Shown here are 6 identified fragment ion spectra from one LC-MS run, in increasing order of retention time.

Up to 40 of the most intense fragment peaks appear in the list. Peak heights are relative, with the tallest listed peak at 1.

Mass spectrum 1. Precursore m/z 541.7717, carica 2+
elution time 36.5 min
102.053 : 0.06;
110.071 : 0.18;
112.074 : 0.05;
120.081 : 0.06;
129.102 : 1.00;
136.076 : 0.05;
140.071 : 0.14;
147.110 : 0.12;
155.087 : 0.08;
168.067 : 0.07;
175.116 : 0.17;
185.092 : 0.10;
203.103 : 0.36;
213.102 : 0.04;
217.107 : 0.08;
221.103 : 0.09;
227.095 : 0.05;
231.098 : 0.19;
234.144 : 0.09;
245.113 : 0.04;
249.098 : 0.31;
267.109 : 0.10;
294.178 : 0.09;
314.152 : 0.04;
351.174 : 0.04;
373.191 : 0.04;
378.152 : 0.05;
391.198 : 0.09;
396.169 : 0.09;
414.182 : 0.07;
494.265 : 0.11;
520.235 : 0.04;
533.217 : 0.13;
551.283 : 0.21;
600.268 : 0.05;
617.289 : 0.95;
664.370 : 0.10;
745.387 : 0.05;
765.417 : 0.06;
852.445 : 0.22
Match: TESTLGPYSK
ID confidence: 99%
Molecular formula: C47H75N11O18 | Explained intensity: 43% | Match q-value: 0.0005 | Observed mass: 1081.529 Da
Peaks accounted for: {"y1": 147.110, "y2": 234.144, "y4": 494.265, "y5": 551.283, "y6": 664.370, "y7": 765.417, "y8": 852.445, "b2": 231.098, "y1-H2O": 129.102, "a2": 203.103, "imm(Y)": 136.076}

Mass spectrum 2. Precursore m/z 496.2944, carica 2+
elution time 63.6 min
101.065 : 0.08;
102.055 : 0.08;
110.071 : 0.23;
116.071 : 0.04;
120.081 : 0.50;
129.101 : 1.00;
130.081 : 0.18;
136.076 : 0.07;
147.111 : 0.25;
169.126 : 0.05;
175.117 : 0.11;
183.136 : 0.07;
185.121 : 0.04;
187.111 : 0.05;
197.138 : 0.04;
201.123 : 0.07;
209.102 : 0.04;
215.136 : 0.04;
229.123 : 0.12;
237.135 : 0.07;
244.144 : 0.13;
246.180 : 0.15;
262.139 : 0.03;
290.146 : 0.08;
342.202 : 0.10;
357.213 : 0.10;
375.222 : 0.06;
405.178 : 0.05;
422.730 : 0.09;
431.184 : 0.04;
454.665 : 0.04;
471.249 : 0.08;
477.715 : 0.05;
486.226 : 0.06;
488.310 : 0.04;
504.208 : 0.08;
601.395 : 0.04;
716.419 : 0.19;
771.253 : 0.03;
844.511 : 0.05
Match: FKDLIEVK
ID confidence: 99%
Molecular formula: C47H78N10O13 | Explained intensity: 55% | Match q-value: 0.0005 | Protein match: Proline--tRNA ligase (proS, A8FKW6) | Observed mass: 990.574 Da
Peaks accounted for: {"y1": 147.111, "y2": 246.180, "y3": 375.222, "y4": 488.310, "y5": 601.395, "y6": 716.419, "y7": 844.511, "y1-H2O": 129.101, "y3-H2O": 357.213, "int DLI": 342.202, "imm(E)": 102.055, "imm(F)": 120.081}

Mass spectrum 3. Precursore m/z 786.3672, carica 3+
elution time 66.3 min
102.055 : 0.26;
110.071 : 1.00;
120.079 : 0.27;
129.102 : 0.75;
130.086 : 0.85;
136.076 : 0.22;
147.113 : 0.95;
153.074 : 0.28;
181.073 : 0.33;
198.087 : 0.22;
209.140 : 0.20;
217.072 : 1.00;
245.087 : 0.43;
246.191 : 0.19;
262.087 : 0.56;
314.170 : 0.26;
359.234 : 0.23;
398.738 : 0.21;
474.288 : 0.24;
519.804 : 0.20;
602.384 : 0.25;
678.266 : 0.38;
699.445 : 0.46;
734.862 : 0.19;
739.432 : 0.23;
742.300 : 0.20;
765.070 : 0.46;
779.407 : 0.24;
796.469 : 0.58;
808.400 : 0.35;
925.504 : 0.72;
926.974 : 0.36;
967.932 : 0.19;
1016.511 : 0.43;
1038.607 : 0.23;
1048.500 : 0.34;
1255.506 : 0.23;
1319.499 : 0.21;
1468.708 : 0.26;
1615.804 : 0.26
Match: M[Oxidation]NPM[Oxidation]HVFGEDEIEGHKDLVK
ID confidence: 98%
Molecular formula: C101H157N27O34S2 | Explained intensity: 66% | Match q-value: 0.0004 | Observed mass: 2356.080 Da
Peaks accounted for: {"y1": 147.113, "y4": 474.288, "y5": 602.384, "y6": 739.432, "y7": 796.469, "y7++": 398.738, "y8": 925.504, "y9": 1038.607, "y9++": 519.804, "y13": 1468.708, "y13++": 734.862, "y14": 1615.804, "y14++": 808.400, "y18++": 1048.500, "b2": 262.087, "b6": 742.300, "b11": 1319.499, "y1-H2O": 129.102, "y1-NH3": 130.086, "y18-CH4SO++": 1016.511, "b2-CH4SO": 198.087, "b11-CH4SO": 1255.506, "imm(E)": 102.055, "imm(H)": 110.071, "imm(F)": 120.079}

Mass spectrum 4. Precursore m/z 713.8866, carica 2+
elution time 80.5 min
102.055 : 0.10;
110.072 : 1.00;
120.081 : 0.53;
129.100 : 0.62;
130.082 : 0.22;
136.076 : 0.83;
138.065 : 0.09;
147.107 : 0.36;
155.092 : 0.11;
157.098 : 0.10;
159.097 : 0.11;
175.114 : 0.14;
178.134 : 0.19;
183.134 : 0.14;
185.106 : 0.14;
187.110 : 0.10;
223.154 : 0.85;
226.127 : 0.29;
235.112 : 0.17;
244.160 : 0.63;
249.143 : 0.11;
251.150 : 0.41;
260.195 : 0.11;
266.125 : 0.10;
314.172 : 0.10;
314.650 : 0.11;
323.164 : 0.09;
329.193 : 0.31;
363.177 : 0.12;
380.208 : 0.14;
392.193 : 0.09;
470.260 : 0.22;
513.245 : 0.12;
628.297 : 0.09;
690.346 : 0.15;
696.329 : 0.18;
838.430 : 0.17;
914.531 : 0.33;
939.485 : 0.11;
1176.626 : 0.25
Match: HIFDPSIASAQLK
ID confidence: 90%
Molecular formula: C65H103N17O19 | Explained intensity: 37% | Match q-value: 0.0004 | Observed mass: 1425.759 Da
Peaks accounted for: {"y2": 260.195, "y9": 914.531, "y11": 1176.626, "b2": 251.150, "b4": 513.245, "b3-H2O": 380.208, "a2": 223.154, "imm(H)": 110.072, "imm(F)": 120.081}

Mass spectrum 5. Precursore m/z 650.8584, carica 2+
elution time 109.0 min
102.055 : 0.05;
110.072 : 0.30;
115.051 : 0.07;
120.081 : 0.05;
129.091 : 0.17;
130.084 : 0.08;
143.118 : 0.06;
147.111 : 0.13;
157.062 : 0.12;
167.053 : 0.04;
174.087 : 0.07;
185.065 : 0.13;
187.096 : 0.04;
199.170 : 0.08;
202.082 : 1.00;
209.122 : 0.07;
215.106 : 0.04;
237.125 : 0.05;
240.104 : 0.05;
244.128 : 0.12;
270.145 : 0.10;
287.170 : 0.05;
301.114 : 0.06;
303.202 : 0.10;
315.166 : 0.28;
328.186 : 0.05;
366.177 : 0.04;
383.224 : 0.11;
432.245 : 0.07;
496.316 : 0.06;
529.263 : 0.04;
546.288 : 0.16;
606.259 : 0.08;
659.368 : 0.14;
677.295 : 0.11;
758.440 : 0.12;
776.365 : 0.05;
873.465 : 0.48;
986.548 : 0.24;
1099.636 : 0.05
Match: SNLIDVINEGVK
ID confidence: 99%
Molecular formula: C56H97N15O20 | Explained intensity: 62% | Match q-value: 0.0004 | Observed mass: 1299.702 Da
Peaks accounted for: {"y1": 147.111, "y3": 303.202, "y4": 432.245, "y5": 546.288, "y6": 659.368, "y7": 758.440, "y8": 873.465, "y9": 986.548, "y10": 1099.636, "b2": 202.082, "b3": 315.166, "y1-NH3": 130.084, "y5-NH3": 529.263, "a2": 174.087, "a3": 287.170, "int NEG": 301.114, "int IDV": 328.186, "imm(E)": 102.055}

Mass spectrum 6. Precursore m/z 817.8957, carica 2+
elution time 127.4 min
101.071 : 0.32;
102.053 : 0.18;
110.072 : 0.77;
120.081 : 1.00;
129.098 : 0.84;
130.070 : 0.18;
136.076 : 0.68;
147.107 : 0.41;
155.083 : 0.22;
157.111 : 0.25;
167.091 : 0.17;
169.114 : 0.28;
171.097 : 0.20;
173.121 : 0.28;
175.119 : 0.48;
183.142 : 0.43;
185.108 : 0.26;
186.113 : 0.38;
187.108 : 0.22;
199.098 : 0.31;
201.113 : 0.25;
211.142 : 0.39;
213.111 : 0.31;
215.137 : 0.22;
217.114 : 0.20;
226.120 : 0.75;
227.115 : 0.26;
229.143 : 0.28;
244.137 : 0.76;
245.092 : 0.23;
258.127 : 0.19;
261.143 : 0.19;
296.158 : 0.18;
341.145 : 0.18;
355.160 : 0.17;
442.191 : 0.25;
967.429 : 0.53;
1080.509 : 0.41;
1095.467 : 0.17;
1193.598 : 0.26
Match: SPQELLC[Methylthio]GASLISDR
ID confidence: 90%
Molecular formula: C67H115N19O24S2 | Explained intensity: 17% | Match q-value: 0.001 | Protein match: Prothrombin (F2, P00735) | Observed mass: 1633.777 Da
Peaks accounted for: {"y1": 175.119, "y9": 967.429, "y10": 1080.509, "y11": 1193.598, "b4": 442.191, "imm(Q)": 101.071, "imm(E)": 102.053}

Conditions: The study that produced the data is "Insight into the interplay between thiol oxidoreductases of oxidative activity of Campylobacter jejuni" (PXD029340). The sample is from Campylobacter jejuni subsp. jejuni 81116. Recorded for this sample: strain: 81116; genome: CP000814; material: cells; extract: periplasmic proteins (osmotic shock, TCA precipitation); medium: BHI with 5% fetal bovine serum; time: 16-18 h; setting: microaerobic, 37 °C. Proteins were proteolysed with trypsin. Measured on Q Exactive.